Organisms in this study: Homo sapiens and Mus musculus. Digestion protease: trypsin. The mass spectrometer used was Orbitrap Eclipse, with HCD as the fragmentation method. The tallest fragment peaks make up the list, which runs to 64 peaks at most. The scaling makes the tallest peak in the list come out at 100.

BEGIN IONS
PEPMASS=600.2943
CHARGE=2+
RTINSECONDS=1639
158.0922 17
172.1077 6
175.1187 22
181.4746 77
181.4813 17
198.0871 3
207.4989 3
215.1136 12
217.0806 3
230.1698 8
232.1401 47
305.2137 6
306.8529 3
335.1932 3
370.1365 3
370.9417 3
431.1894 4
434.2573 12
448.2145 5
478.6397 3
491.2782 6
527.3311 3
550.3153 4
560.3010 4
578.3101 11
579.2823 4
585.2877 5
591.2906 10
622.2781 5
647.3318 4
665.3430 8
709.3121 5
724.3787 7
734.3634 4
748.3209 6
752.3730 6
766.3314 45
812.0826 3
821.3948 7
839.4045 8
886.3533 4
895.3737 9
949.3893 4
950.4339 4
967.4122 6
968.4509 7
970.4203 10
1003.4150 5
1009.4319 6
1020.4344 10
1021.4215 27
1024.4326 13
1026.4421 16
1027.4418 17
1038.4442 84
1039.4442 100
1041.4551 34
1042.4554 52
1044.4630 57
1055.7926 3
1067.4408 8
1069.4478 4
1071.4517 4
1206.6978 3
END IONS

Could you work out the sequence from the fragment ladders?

The precursor at m/z 600.2943 with charge 2+ has a neutral mass of 1198.574 Da.

Beginning at water plus a proton (19.018), read the y ions from the C-terminus:
y1 175.1187: +156.1009 = R
y2 232.1401: +57.0214 = G
y4 448.2145: +216.0744 = a mass that would fit D + T, or E + S
y6 622.2781: +174.0636 = tentatively S + S
y7 709.3121: +87.0340 = S
y8 766.3314: +57.0193 = G
Gap from the last y ion to MH+: 433.25 = E with the terminal +304.21

Reading the b ions from the N-terminus, with a proton (1.007) as the start:
b1 434.2573: +433.2500 = E with the terminal +304.21
b2 491.2782: +57.0209 = G
b3 578.3101: +87.0319 = S
b4 665.3430: +87.0329 = S
b5 752.3730: +87.0300 = S
b6 839.4045: +87.0315 = S
b7 968.4509: +129.0464 = E
Going from the last b ion to the whole peptide (MH+ minus water): 213.12 = a mass that would fit G + R, or N + V

Spectrum assigned to [+304.2071]-EGSSSSEGR (calc. 1198.575 Da).

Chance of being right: 99%
Annotation:
  158.0922 y1-NH3
  175.1187 y1
  215.1136 y2-NH3
  232.1401 y2
  305.2137 intact tag
  431.1894 y4-NH3
  434.2573 b1
  448.2145 y4
  491.2782 b2
  550.3153 a3
  560.3010 b3-H2O
  578.3101 b3
  591.2906 parent-H2O++
  622.2781 y6
  647.3318 b4-H2O
  665.3430 b4
  709.3121 y7
  724.3787 a5
  734.3634 b5-H2O
  748.3209 y8-H2O
  752.3730 b5
  766.3314 y8
  821.3948 b6-H2O
  839.4045 b6
  950.4339 b7-H2O
  968.4509 b7